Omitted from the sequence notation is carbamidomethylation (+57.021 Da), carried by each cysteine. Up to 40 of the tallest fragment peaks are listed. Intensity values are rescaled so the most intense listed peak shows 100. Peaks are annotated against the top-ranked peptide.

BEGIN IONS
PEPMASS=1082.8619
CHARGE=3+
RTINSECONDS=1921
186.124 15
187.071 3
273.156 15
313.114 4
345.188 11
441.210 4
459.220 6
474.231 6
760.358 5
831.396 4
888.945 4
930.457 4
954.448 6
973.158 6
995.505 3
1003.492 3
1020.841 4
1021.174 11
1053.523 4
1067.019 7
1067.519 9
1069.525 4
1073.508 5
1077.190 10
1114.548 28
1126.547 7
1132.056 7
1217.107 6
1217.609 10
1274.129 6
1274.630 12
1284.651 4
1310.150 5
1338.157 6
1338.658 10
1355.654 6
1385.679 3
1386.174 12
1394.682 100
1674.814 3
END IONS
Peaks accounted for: 345.188 y3 +P(ox)GR, 474.231 y4 +E, 760.358 y8, 831.396 y9 +A, 1114.548 y12 +P(ox)GL, 1284.651 y14 +GL, 888.945 y19²⁺, 995.505 y21²⁺ +RG, 1132.056 y24²⁺ +SGE, 1217.107 y26²⁺ +GL, 1274.129 y27²⁺ +N, 1338.157 y29²⁺ +GA, 1394.682 y30²⁺ +P(ox), 1020.841 y33³⁺ +SGK, 187.071 b2 +GE, 459.220 b5 +SGK, 1067.019 b23²⁺, 1385.679 y30-H2O²⁺, 1386.174 y30-NH3²⁺, 313.114 b4-H2O, 441.210 b5-H2O, 1077.190 p-NH3³⁺, 186.124 GK internal, 273.156 SGK internal, 1021.174 y33³⁺ 13C, 1067.519 b23²⁺ 13C, 1217.609 y26²⁺ 13C, 1274.630 y27²⁺ 13C, 1338.658 y29²⁺ 13C
ID: GESGKP(ox)GANGLSGERGPP(ox)GPQGLP(ox)GLAGTAGEP(ox)GR [35%]
Observed mass: 3245.564 Da

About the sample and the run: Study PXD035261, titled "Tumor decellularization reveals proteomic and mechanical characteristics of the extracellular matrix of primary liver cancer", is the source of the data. This sample is of Homo sapiens origin. Digestion protease: trypsin. Acquisition details: instrument Orbitrap Fusion Lumos, fragmentation HCD.